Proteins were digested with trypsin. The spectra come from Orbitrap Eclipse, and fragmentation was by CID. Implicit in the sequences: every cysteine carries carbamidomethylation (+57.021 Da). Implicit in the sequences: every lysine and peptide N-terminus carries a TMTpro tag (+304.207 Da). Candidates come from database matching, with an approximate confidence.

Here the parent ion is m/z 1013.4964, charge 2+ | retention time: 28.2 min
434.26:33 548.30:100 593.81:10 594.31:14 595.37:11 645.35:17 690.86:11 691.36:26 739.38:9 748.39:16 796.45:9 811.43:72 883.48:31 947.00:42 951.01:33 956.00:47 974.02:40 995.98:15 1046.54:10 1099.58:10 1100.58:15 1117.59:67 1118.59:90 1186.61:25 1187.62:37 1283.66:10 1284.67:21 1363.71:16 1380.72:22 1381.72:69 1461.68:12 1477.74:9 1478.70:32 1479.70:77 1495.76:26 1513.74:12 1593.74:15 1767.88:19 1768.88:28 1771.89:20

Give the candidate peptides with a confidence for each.
ENPPS[Phospho]PHSNSSGK
Confidence: 99%

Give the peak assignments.
b2 = 548.30, y8+i = 1118.59, b5-H3PO4 = 811.43, y8 = 1117.59, y9-H3PO4+i = 1187.62, b1 = 434.26, y11 = 1478.70, y6 = 883.48, y9-H3PO4 = 1186.61, y11-H3PO4 = 1380.72, b3 = 645.35, y9-H3PO4^2+i = 594.31, y3 = 595.37, y11-H3PO4^2 = 690.86, y8-H2O = 1099.58, y10-H3PO4 = 1283.66, y9-H3PO4^2 = 593.81, y5 = 796.45

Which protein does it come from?
Swi5-dependent recombination DNA repair protein 1 homolog (Sfr1, Q8BP27), residues 111 to 123.

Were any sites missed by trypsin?
No, none.